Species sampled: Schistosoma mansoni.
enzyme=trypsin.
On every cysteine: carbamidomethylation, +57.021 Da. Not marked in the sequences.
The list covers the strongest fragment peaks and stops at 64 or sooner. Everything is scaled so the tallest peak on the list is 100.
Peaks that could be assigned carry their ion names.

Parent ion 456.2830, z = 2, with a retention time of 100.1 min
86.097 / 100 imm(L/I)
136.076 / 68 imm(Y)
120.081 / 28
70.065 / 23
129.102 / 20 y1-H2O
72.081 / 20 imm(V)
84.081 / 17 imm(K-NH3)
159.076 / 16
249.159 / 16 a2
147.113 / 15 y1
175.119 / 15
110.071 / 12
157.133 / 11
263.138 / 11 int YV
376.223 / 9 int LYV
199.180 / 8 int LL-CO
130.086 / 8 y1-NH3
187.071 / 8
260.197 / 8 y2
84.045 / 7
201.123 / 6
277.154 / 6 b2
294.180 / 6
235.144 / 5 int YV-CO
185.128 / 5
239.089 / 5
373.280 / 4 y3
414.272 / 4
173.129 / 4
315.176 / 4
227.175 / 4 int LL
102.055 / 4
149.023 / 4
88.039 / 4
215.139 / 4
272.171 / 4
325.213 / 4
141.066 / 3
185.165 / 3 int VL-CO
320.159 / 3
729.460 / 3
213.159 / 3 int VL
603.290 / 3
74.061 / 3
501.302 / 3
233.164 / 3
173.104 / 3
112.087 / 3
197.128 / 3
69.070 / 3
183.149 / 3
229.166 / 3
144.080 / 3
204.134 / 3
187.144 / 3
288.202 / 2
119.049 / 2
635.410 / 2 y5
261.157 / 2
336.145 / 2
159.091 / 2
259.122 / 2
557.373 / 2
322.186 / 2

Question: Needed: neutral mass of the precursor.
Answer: The calculation (m/z − 1.00728) × 2 returns 910.551 Da.

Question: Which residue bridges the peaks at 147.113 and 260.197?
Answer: It works out to 113.084, which fits leucine or isoleucine (L/I) (residue mass 113.084).

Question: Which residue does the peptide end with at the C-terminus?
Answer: That is lysine (K).

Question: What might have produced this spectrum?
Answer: YLYVLLK (high, 90%)

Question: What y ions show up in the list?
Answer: y1, y2, y3 and y5.